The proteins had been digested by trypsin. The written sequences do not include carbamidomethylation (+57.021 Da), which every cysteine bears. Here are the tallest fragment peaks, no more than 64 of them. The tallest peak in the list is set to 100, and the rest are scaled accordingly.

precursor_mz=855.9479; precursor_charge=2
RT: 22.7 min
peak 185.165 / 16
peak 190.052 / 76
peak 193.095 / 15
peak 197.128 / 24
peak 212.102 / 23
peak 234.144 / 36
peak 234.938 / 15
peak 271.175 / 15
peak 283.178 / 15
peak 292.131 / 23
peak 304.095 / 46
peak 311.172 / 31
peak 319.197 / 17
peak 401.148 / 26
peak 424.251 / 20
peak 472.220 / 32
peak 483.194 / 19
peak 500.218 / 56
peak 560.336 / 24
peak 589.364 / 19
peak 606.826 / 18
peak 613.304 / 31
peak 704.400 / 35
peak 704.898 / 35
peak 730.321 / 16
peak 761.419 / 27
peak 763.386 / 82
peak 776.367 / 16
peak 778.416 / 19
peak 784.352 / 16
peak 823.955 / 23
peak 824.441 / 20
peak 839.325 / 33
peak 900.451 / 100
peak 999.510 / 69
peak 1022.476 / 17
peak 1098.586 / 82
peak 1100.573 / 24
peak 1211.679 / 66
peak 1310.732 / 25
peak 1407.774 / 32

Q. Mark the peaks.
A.
234.144 → y2 +SK
763.386 → y9
900.451 → y10 +H
999.510 → y11 +V
1098.586 → y12 +V
1211.679 → y13 +I
1310.732 → y14 +V
1407.774 → y15 +P
704.400 → y15++
761.419 → y16++ +N
190.052 → b1 +(+42.01)-M(+15.99)
304.095 → b2 +N
401.148 → b3 +P
500.218 → b4 +V
613.304 → b5 +I
483.194 → b4-NH3
472.220 → a4
197.128 → internal-PV
212.102 → internal-NP
311.172 → internal-NPV
424.251 → internal-NPVI
704.898 → y15++ 13C

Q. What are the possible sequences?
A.
- (+42.01)-M(+15.99)NPVIVVHGGGASSISK: 0.99

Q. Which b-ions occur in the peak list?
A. b1, b2, b3, b4 and b5.

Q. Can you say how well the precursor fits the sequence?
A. The theoretical m/z is 855.9458, which gives an error of +2.4 ppm.

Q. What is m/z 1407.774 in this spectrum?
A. Peak m/z 1407.774 -> y15: the last 15 residues (PVIVVHGGGASSISK), charge 1+.

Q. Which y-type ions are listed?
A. y2, y9, y10, y11, y12, y13, y14, y15 and y16.